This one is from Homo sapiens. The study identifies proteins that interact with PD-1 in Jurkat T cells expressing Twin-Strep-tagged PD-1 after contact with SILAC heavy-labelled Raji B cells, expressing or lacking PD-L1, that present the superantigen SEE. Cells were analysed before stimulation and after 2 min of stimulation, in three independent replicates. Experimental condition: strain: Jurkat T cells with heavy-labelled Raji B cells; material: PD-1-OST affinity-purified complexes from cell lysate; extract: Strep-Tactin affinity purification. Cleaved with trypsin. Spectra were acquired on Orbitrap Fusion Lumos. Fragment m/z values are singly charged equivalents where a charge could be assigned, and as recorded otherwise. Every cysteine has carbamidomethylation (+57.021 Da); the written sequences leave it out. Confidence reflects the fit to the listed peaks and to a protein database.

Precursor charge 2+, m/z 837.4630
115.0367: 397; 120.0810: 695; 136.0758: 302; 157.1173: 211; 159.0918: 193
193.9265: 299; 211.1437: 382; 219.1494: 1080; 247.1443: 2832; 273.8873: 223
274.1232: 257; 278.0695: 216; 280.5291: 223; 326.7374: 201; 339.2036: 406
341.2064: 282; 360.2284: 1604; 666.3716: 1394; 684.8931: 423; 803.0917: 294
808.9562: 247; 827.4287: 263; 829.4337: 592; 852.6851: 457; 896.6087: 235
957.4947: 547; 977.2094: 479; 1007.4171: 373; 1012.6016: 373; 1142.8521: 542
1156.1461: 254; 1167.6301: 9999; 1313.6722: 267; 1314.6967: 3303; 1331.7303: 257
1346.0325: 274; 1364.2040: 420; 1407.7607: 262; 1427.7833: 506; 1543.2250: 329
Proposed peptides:
1. FVIFPIQYPDIWK[Label:13C(6)15N(2)] (confident, 99%)
Chemical formula: C80[13C]6H120N14[15N]2O18
Calculated monoisotopic mass: 1672.9109 Da
Bonds covered: 7 of 12
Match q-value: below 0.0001
Protein match: Ribonucleoside-diphosphate reductase subunit M2 B (RRM2B, Q7LG56)
Location: 42-54
Protein's organism: Homo sapiens
Precursor neutral mass: 1672.911 Da
Residues the ladder does not order: F1-V2, P5-I6, P9-I11, W12-K13
What each peak is: y2 +WK[Label:13C(6)15N(2)] = 341.2064, y5 +PDI = 666.3716, y6 +Y = 829.4337, y7 +Q = 957.4947, y9 +PI = 1167.6301, y10 +F = 1314.6967, y11 +I = 1427.7833, b2 +FV = 247.1443, b3 +I = 360.2284, a2 = 219.1494, int. PI = 211.1437, int. PIQ = 339.2036, immonium F = 120.0810, immonium Y = 136.0758, immonium W = 159.0918